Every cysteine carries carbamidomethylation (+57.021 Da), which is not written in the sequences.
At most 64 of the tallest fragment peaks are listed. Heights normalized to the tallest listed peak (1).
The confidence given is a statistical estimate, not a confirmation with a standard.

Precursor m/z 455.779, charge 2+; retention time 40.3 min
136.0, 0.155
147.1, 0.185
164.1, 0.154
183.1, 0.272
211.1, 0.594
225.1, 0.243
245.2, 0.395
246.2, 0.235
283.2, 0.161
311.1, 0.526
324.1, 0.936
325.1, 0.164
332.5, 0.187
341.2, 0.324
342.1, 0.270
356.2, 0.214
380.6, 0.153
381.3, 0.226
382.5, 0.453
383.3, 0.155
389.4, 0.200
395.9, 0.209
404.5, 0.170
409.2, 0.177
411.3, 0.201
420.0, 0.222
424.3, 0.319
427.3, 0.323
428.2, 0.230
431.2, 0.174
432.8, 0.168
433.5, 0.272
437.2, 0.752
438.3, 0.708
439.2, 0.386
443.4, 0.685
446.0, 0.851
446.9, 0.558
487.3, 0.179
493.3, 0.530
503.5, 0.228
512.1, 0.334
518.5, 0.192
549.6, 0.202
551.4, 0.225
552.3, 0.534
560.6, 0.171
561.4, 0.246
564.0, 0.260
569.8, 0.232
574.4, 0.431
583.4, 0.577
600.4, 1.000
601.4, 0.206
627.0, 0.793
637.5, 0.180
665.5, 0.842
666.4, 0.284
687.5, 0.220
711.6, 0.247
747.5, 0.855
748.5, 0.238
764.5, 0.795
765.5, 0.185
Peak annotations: [(136.0, "a1"), (147.1, "y1"), (164.1, "b1"), (283.2, "a2"), (311.1, "b2"), (341.2, "y3-H2O"), (424.3, "b3"), (487.3, "y5"), (552.3, "b5"), (600.4, "y6"), (601.4, "y6 M+1"), (665.5, "b6"), (666.4, "b6 M+1"), (747.5, "y7"), (748.5, "y7 M+1"), (764.5, "b7"), (765.5, "b7 M+1")]
Matches:
  [+26.0157]-HFIAGIVK [moderate, 80%]
  another sequence or form [very low, 20%]

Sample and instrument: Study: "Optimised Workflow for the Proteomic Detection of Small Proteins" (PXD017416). The sample originates from Bacillus subtilis subsp. subtilis str. 168. Sample details: strain: 168 trp+; material: cells (intracellular proteins); extract: Lys-C digest; method: LTQ Orbitrap Elite, CID. Frag. method: CID. Fragment m/z values are accurate only to about 0.5.